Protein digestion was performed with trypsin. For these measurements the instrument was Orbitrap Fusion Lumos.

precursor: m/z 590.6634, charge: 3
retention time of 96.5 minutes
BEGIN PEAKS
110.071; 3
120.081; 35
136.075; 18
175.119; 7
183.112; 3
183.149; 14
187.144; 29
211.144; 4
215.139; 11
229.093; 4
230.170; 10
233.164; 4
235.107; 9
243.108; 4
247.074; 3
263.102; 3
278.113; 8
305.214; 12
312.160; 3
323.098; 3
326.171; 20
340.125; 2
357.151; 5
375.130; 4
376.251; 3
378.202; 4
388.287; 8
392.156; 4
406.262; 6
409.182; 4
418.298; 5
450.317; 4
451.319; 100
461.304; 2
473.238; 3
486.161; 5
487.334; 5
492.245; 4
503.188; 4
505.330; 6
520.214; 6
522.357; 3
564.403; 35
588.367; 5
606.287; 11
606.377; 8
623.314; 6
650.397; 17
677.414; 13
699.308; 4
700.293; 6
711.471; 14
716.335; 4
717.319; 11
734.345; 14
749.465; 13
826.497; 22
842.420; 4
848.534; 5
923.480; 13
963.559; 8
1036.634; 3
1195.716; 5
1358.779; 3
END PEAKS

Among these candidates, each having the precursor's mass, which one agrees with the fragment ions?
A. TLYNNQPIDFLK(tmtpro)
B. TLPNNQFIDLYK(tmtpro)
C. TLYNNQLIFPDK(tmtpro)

Result: A, TLYNNQPIDFLK(tmtpro). The matched b and y ions number 10 for A, 2 for B and 7 for C.

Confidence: near certain
Fragment annotation: 451.319 = y1, 564.403 = y2, 711.471 = y3, 826.497 = y4, 1036.634 = y6, 215.139 = b2, 378.202 = b3, 492.245 = b4, 606.287 = b5, 734.345 = b6, 716.335 = b6-H2O, 717.319 = b6-NH3, 187.144 = a2, 183.149 = PI-CO internal, 211.144 = PI internal, 229.093 = NN internal, 235.107 = DF-CO internal, 243.108 = NQ internal, 263.102 = DF internal, 278.113 = YN internal, 326.171 = PID internal, 357.151 = NNQ internal, 392.156 = YNN internal, 473.238 = PIDF internal, 520.214 = YNNQ internal, 120.081 = imm. F, 136.075 = imm. Y, 305.214 = intact tag